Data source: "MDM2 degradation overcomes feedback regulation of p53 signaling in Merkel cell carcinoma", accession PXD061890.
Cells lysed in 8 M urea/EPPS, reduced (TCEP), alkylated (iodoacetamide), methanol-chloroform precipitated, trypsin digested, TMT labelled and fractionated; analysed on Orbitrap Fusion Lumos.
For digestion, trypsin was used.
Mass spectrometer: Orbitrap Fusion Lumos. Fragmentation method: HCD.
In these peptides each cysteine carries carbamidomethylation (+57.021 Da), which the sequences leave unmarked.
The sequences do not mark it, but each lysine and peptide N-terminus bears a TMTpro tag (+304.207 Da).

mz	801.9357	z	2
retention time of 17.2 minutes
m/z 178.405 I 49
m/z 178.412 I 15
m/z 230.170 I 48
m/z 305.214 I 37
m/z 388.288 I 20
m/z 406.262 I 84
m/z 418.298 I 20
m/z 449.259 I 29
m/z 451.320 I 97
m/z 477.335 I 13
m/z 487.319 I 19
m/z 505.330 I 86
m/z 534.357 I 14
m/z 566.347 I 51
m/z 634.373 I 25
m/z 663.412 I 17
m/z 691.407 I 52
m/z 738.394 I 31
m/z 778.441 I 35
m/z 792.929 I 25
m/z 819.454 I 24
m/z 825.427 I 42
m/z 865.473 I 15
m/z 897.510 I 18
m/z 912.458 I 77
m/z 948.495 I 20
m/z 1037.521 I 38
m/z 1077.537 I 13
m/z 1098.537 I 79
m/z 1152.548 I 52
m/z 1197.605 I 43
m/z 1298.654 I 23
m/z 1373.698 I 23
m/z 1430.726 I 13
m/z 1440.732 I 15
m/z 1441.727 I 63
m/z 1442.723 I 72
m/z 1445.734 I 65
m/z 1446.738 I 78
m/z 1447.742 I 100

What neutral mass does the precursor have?
The expression (m/z − 1.00728) × 2 evaluates to 1601.857 Da.

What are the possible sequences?
TVWSSGDDK
Reliability: 0.99

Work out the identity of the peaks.
451.320 y1+
566.347 y2+
738.394 y4+
825.427 y5+
912.458 y6+
1098.537 y7+
1197.605 y8+
406.262 b1+
505.330 b2+
691.407 b3+
778.441 b4+
865.473 b5+
1037.521 b7+
1152.548 b8+
487.319 b2-H2O+
477.335 a2+
663.412 a3+
792.929 precursor-H2O++
305.214 tag ion

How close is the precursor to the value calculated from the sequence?
Theoretical m/z 801.9346; mass error +1.4 ppm.

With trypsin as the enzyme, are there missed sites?
It has none.

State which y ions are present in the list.
y1, y2, y4, y5, y6, y7 and y8.